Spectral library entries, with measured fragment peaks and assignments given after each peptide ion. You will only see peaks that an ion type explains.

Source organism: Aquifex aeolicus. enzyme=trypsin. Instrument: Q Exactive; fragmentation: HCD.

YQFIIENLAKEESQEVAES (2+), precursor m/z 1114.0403
	292.128, 100 (b2)
	439.197, 76 (b3)
	552.279, 41 (b4)
	201.087, 25 (int. AE)
	1478.749, 23 (b12)
	1021.530, 19 (b8)
	345.140, 19 (int. ESQ)
	903.438, 16 (b15-NH3++)
	1093.572, 16 (b9 M+1)
	1092.571, 15 (b9)
	1675.807, 15 (y15)
	1349.692, 14 (b11)
	357.176, 13 (int. IEN)
	217.081, 13 (y2-H2O)
	171.112, 11 (int. VA)
	665.365, 11 (b5)
	524.283, 11 (a4)
	838.921, 11 (b14-NH3++)
	847.423, 11 (b14++)
	216.098, 11 (int. SQ)
	1822.898, 10 (b15)
	1206.548, 10 (y11)
	739.877, 10 (b12++)
	911.944, 10 (b15++)
	275.102, 10 (b2-NH3)
	1135.492, 10 (y10)
	838.412, 10 (y15++)
	794.399, 10 (b6)
	731.320, 9 (y7-H2O)
	774.386, 9 (b13-H2O++)
	1921.952, 9 (b16)
	235.092, 9 (y2)
	300.155, 9 (int. EVA)
	1565.759, 9 (b13)
	644.287, 9 (y6-H2O)
	173.092, 8 (int. AE-CO)
	1004.504, 8 (b8-NH3)
	1433.680, 8 (y13)
How sure: very strong, 99%

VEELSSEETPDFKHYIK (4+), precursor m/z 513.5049
	524.285, 100 (y8++)
	229.118, 76 (b2)
	201.123, 62 (a2)
	358.161, 53 (b3)
	1047.562, 52 (y8)
	259.092, 41 (int. EE)
	213.087, 41 (int. PD)
	630.327, 38 (y10-H2O++)
	560.321, 35 (y4)
	574.808, 34 (y9++)
	217.082, 28 (int. SE)
	418.245, 27 (y6++)
	694.846, 25 (y11-H2O++)
	835.476, 24 (y6)
	231.097, 24 (int. ET)
	215.139, 21 (int. EL-CO)
	471.246, 21 (b4)
	189.087, 20 (int. SE-CO)
	788.373, 19 (int. PDFKHY)
	241.082, 18 (int. EE-H2O)
	950.515, 17 (y7)
	199.071, 16 (int. SE-H2O)
	185.092, 16 (int. PD-CO)
	423.262, 15 (y3)
	639.828, 15 (y10++ M+1)
	639.331, 13 (y10++)
	475.757, 13 (y7++)
	243.134, 12 (int. EL)
	540.268, 12 (b5-H2O)
	565.806, 12 (y9-H2O++)
	443.252, 12 (a4)
	349.859, 12 (y8+++)
	260.197, 12 (y2)
	515.282, 11 (y8-H2O++)
	790.881, 11 (y13++)
	225.123, 10 (int. EL-H2O)
	301.129, 9 (int. HY)
	346.125, 9 (int. SEE)
	372.176, 8 (int. EEL)
How sure: very strong, 99%

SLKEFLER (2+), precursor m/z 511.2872
	693.358, 100 (y5)
	173.128, 66 (a2)
	821.451, 64 (y6)
	564.315, 42 (y4)
	411.229, 40 (y6++)
	175.119, 19 (y1)
	158.090, 16 (y1-NH3)
How sure: very strong, 99%

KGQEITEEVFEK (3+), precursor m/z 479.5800
	443.225, 100 (b4)
	423.224, 86 (y3)
	556.309, 76 (b5)
	651.333, 69 (y5)
	780.377, 61 (y6)
	881.429, 54 (y7)
	522.292, 47 (y4)
	276.156, 46 (y2)
	315.130, 37 (int. GQE)
	258.145, 33 (y2-H2O)
	329.181, 29 (b6++)
	762.369, 24 (y6-H2O)
	425.214, 24 (b4-H2O)
	360.139, 23 (int. TEE)
	426.195, 23 (b4-NH3)
	528.315, 23 (a5)
	657.357, 22 (b6)
	786.401, 21 (b7)
	297.154, 20 (b3-NH3)
	639.340, 19 (b6-H2O)
	915.436, 19 (b8)
	314.182, 19 (b3)
	415.228, 16 (a4)
How sure: very strong, 99%

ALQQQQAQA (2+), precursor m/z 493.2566
	200.103, 100 (y2-H2O)
	157.134, 83 (a2)
	201.086, 82 (y2-NH3)
	185.128, 41 (b2)
	385.182, 33 (int. QQQ)
	313.187, 32 (b3)
	552.278, 27 (b5-NH3)
	569.305, 27 (b5)
	218.114, 25 (y2)
	697.361, 24 (b6)
	441.244, 22 (b4)
	328.161, 19 (int. QQA)
How sure: very strong, 99%